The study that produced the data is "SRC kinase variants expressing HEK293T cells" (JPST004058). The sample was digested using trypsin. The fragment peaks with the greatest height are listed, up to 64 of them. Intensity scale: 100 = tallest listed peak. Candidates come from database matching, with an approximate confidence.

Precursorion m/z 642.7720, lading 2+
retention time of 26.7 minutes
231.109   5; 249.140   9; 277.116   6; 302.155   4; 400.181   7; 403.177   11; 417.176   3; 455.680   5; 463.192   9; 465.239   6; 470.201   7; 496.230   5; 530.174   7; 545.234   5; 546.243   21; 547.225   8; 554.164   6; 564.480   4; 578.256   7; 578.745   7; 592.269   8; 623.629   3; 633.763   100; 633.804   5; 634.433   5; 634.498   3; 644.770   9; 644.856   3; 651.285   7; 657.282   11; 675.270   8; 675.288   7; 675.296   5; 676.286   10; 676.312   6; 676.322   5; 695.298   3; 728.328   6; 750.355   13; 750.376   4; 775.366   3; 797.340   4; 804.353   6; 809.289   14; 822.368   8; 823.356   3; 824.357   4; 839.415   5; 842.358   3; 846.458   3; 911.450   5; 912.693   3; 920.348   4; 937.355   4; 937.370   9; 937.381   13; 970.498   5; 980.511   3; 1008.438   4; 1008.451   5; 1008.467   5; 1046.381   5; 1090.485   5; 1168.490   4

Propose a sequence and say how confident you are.
EFADFEY(ph)RK (very high, 99%)

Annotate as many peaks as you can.
277.12 b2, 546.24 y3, 578.26 y8++, 633.76 parent-H2O++, 657.28 y4-H2O, 675.29 y4, 804.35 y5-H2O, 822.37 y5, 920.35 y6-NH3, 937.38 y6, 1008.44 y7

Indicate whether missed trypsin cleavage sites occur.
1, on the C-terminal side of R8.

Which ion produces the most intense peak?
Identity of m/z 633.763: parent-H2O++ - the whole peptide after loss of water.